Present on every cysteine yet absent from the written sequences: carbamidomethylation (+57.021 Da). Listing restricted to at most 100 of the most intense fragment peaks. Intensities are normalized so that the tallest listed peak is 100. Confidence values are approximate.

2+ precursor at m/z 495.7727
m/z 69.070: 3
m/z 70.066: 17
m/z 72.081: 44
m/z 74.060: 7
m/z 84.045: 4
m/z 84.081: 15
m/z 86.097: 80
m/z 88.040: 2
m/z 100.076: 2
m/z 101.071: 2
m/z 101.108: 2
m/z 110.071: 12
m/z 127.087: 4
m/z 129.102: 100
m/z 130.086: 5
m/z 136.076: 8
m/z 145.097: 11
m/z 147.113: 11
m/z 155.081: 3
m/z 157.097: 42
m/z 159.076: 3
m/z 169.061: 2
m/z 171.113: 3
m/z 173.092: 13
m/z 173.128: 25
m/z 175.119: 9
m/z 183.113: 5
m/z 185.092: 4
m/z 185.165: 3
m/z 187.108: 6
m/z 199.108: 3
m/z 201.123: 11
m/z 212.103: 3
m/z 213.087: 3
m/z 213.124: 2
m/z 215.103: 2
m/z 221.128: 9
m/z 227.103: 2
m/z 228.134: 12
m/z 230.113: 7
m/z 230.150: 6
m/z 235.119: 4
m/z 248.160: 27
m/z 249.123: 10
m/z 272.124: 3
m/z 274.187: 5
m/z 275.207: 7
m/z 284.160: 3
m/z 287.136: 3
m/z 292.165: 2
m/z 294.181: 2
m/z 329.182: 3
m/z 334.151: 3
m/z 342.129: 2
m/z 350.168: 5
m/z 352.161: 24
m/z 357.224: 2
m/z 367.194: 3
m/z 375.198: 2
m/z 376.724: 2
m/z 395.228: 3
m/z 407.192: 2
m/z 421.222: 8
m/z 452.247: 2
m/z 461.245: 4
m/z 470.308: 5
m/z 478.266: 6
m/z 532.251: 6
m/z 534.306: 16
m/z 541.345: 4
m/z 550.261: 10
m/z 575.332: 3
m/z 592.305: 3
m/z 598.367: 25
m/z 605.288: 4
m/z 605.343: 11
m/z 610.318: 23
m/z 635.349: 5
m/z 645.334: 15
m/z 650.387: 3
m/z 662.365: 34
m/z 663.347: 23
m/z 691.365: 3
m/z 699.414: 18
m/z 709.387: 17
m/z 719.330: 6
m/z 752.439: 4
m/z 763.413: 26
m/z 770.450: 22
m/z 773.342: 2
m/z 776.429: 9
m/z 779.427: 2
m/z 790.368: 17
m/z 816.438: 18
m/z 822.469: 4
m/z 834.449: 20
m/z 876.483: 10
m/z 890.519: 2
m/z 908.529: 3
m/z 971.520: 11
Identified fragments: 175.119 is y1+, 274.187 is y2+, 421.222 is y3+, 534.306 is y4+, 605.343 is y5+, 662.365 is y6+, 763.413 is y7+, 834.449 is y8+, 157.097 is b2+, 228.134 is b3+, 329.182 is b4+, 357.224 is y3-CH4SO+, 470.308 is y4-CH4SO+, 541.345 is y5-CH4SO+, 598.367 is y6-CH4SO+, 645.334 is y6-NH3+, 699.414 is y7-CH4SO+, 770.450 is y8-CH4SO+, 129.102 is a2+, 145.097 is int AT-CO, 155.081 is int AT-H2O, 159.076 is int TG, 171.113 is int VA, 173.092 is int AT, 212.103 is int ATG-H2O, 230.113 is int ATG, 72.081 is immonium V, 74.060 is immonium T, 86.097 is immonium L/I
Call: GVATGALM(+15.99)VR, high, 99%
Modified residues: oxidation on M8
Molecular formula: C41H75N13O13S
Calculated mass: 989.5328 Da
Cleavages seen: 8 of 9
Organism: Candidatus Nitrosocaldus
Observed mass: 989.531 Da
Cleavage: one end was not made by the enzyme

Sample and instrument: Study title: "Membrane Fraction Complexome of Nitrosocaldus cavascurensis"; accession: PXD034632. Derived from Candidatus Nitrosocaldus cavascurensis. The sample was digested using trypsin. The experiment used Q Exactive HF as its mass spectrometer. Fragment m/z values are singly charged equivalents where a charge could be assigned, and as recorded otherwise.